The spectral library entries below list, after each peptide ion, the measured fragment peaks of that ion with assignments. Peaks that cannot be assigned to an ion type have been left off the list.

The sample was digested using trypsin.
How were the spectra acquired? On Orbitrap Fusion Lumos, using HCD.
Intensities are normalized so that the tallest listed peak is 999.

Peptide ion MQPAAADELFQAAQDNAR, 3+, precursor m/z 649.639
mz 120.081 abund 999 "immonium F"
mz 175.119 abund 142 "y1"
mz 215.140 abund 151 "internal-EL-CO"
mz 240.135 abund 155 "internal-PAA"
mz 243.080 abund 184 "b2-NH3"
mz 243.134 abund 126 "internal-EL"
mz 244.093 abund 147 "internal-QD"
mz 260.107 abund 503 "b2"
mz 276.135 abund 250 "internal-FQ"
mz 311.172 abund 126 "internal-PAAA"
mz 360.199 abund 184 "y3"
mz 426.199 abund 221 "internal-PAAAD"
mz 428.207 abund 147 "y8-H2O^2"
mz 475.227 abund 253 "y4"
mz 555.242 abund 174 "internal-PAAADE"
mz 603.285 abund 382 "y5"
mz 674.322 abund 796 "y6"
mz 745.359 abund 939 "y7"
mz 814.340 abund 385 "b8"
mz 844.407 abund 153 "y16^2"
mz 844.907 abund 205 "y16^2 M+1"
mz 856.392 abund 197 "y8-NH3"
mz 873.418 abund 575 "y8"
mz 927.424 abund 326 "b9"
mz 1020.486 abund 332 "y9"
Confidence in the match: 0.99

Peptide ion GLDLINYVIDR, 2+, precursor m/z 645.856
mz 136.076 abund 587 "immonium Y"
mz 143.118 abund 672 "a2"
mz 171.113 abund 244 "b2"
mz 175.119 abund 421 "y1"
mz 286.141 abund 778 "b3"
mz 371.230 abund 217 "a4"
mz 399.225 abund 365 "b4"
mz 403.231 abund 157 "y3"
mz 502.300 abund 194 "y4"
mz 665.363 abund 293 "y5"
mz 779.406 abund 999 "y6"
mz 892.489 abund 519 "y7"
Confidence in the match: 0.99